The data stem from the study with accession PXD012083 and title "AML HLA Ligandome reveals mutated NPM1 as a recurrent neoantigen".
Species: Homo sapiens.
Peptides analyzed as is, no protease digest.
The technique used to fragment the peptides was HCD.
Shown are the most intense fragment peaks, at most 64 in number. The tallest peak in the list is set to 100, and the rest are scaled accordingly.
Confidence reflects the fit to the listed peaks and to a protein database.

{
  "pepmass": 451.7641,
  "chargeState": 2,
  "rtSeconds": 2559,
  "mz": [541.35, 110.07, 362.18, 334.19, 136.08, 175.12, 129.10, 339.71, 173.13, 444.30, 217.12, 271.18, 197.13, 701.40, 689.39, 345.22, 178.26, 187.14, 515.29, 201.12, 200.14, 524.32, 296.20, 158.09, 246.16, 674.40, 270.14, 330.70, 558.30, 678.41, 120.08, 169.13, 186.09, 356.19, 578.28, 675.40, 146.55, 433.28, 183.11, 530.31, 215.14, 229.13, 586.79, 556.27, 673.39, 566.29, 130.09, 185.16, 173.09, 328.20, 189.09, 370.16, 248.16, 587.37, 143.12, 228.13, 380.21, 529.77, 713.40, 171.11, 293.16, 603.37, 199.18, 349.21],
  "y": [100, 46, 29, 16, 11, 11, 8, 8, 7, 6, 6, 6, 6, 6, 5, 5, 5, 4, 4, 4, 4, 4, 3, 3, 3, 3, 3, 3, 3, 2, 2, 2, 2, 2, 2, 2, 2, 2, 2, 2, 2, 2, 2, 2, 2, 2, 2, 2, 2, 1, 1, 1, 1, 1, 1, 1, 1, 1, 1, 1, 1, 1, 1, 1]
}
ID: [-17.0265]-QIHPVVAR, 0.99
Modified residues: cyclisation to pyroglutamate on the N-terminus
Matched intensity: 69%
Bond coverage: 6 of 7
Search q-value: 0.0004
Order not shown by the fragments: Q1-I2
Matched peaks: {"immonium H": 110.07, "int VA-CO": 143.12, "y1-NH3": 158.09, "int VA": 171.11, "y1": 175.12, "a2": 197.13, "y2-NH3": 229.13, "y2": 246.16, "y5²⁺": 271.18, "int PVV": 296.20, "y3-NH3": 328.20, "a3": 334.19, "y6²⁺": 339.71, "y3": 345.22, "b7-NH3²⁺": 356.19, "b3": 362.18, "y4": 444.30, "y5-NH3": 524.32, "a5": 530.31, "y5": 541.35, "b5": 558.30, "y6": 678.41}